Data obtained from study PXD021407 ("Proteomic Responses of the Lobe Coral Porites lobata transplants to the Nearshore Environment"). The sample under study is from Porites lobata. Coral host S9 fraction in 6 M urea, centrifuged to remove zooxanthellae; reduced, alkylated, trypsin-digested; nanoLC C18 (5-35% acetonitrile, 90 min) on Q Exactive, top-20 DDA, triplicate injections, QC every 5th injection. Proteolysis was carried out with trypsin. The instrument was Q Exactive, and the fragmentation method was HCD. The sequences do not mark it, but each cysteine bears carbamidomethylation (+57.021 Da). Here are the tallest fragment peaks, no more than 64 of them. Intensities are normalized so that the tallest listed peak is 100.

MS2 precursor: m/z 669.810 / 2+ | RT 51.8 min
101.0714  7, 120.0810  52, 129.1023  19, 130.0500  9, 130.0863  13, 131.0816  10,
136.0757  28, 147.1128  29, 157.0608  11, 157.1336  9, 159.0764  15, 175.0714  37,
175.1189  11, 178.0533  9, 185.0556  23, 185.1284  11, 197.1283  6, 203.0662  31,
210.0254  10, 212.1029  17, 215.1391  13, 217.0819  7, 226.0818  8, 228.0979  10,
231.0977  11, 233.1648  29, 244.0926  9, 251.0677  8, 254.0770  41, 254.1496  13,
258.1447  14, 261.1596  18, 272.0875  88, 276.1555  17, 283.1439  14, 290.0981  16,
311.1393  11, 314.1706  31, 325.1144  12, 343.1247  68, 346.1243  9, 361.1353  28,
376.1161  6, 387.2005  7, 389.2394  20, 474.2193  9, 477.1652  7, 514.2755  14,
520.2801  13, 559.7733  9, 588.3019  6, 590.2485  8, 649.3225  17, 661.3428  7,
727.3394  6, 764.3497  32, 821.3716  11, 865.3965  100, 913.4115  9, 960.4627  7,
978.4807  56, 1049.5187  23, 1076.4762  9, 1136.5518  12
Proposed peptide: DSSALTDEMLEK (very high)
PTMs: none
Elemental formula: C54H91N13O24S
Calculated monoisotopic mass: 1337.6021 Da
Matched intensity: 64%
Cleavages seen: 10 of 11
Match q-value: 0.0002
Taxon: Porites lobata
Measured neutral mass: 1337.605 Da
Order taken from the database: D1-S2
Matched peaks:
- y1-H2O+, 129.1023
- y1-NH3+, 130.0863
- internal SA-CO, 131.0816
- y1+, 147.1128
- internal AL-CO, 157.1336
- internal SA, 159.0764
- a2+, 175.0714
- b2-H2O+, 185.0556
- internal AL, 185.1284
- internal LT-H2O, 197.1283
- b2+, 203.0662
- internal LT, 215.1391
- internal TD, 217.0819
- y2-H2O+, 258.1447
- b3-H2O+, 272.0875
- y2+, 276.1555
- b3+, 290.0981
- b4-H2O+, 343.1247
- internal TDE, 346.1243
- b4+, 361.1353
- internal DEM, 376.1161
- y3+, 389.2394
- b5+, 474.2193
- internal TDEM, 477.1652
- y4+, 520.2801
- y10-H2O++, 559.7733
- y5+, 649.3225
- y6+, 764.3497
- y7+, 865.3965
- y8-H2O+, 960.4627
- y8+, 978.4807
- y9+, 1049.5187
- y10+, 1136.5518